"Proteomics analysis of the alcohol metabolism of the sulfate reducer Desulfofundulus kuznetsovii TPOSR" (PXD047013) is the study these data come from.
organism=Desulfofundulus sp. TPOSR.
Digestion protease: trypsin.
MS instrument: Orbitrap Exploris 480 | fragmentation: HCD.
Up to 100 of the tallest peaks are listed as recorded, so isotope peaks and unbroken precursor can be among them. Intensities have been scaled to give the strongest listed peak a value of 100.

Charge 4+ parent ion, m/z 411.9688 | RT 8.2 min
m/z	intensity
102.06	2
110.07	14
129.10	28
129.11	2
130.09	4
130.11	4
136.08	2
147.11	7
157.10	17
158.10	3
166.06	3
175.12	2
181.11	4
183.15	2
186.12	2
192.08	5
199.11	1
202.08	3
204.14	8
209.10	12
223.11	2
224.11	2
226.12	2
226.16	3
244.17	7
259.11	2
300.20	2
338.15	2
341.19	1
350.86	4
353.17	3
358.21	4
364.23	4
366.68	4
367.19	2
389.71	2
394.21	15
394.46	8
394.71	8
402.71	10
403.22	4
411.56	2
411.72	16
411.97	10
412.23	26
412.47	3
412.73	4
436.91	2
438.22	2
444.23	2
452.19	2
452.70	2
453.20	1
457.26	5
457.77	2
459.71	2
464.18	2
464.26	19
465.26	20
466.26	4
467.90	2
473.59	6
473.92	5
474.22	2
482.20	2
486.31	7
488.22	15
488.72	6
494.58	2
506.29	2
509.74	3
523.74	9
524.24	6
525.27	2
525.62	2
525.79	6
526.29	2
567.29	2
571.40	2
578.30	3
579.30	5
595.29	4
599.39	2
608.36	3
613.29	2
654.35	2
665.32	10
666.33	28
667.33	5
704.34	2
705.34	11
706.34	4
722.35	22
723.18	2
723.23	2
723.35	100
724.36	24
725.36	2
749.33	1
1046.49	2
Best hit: AHESGIHADGALKNPK
P(correct): 99%
Mods: none | Molecular formula: C70H113N23O23 | Calculated mass: 1643.8380 Da | Backbone bonds with an ion: 13 of 15 | Neutral mass: 1643.846 Da | Order not shown by the fragments: S4-G5, A8-D9
Peak labels: 129.10: y1-H2O, 488.22: b10²⁺, 394.21: y15⁴⁺, 110.07: imm H, 209.10: b2, 411.97: precursor⁴⁺, 523.74: b11²⁺, 394.46: y15⁴⁺ M+1, 394.71: y15⁴⁺ M+2, 486.31: y4, 147.11: y1, 244.17: y2, 524.24: b11²⁺ M+1, 488.72: b10²⁺ M+1, 525.79: y10²⁺, 457.26: y9²⁺, 366.68: b7²⁺, 364.23: y7²⁺, 350.86: y10³⁺, 181.11: a2, 130.09: y1-NH3, 130.11: y1-H2O M+1, 358.21: y3, 595.29: b6, 226.16: y2-H2O, 599.39: y5, 459.71: b9²⁺, 482.20: b5, 300.20: y5²⁺, 525.27: y15³⁺, 338.15: b3, 457.77: y9²⁺ M+1, 654.35: y13²⁺, 102.06: imm E, 567.29: a6, 467.90: b14³⁺, 1046.49: b11, 464.18: b5-H2O, 341.19: y3-NH3